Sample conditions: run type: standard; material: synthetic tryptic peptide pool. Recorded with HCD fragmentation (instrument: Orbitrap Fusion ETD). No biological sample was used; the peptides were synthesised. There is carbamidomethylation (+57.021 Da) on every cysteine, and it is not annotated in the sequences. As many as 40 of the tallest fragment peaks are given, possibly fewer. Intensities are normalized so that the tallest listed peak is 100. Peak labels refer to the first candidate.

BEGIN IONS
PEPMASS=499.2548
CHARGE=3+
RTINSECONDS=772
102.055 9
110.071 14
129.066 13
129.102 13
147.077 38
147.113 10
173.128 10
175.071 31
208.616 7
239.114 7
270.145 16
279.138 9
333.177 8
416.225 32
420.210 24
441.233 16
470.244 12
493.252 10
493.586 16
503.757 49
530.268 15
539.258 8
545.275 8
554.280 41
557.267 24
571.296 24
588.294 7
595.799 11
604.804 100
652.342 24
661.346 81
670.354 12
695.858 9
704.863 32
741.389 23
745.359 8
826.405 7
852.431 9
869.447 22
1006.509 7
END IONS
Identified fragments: {"y_1": 147.11, "y_3": 333.18, "y_4": 420.21, "y_5": 557.27, "y_5 2+": 279.14, "y_6": 670.35, "y_7": 741.39, "y_8": 869.45, "y_9": 1006.51, "y_9 2+": 503.76, "y_10 2+": 554.28, "y_11 2+": 604.80, "y_12 2+": 661.35, "y_12 3+": 441.23, "y_13 2+": 704.86, "b_2": 175.07, "b_8": 826.41, "b_9 2+": 470.24, "y_1-H2O": 129.10, "y_5-H2O": 539.26, "y_6-H2O": 652.34, "y_10-H2O 2+": 545.28, "y_11-H2O 2+": 595.80, "y_13-H2O 2+": 695.86, "b_3-H2O": 270.15, "b_10-NH3 2+": 530.27, "a_2": 147.08, "precursor-H2O 3+": 493.25, "int(TH)": 239.11, "E immonium": 102.06, "H immonium": 110.07, "precursor-H2O 3+ 13C": 493.59}
Proposed sequence: SSLTTHQAIHSGEK (very strong)
Monoisotopic mass: 1494.7427 Da; Precursor mass error: -0.1 ppm; Share of listed intensity explained: 87%; Cleavages seen: 12 of 13; Observed mass: 1494.743 Da; Stretches of unproven order: G12-E13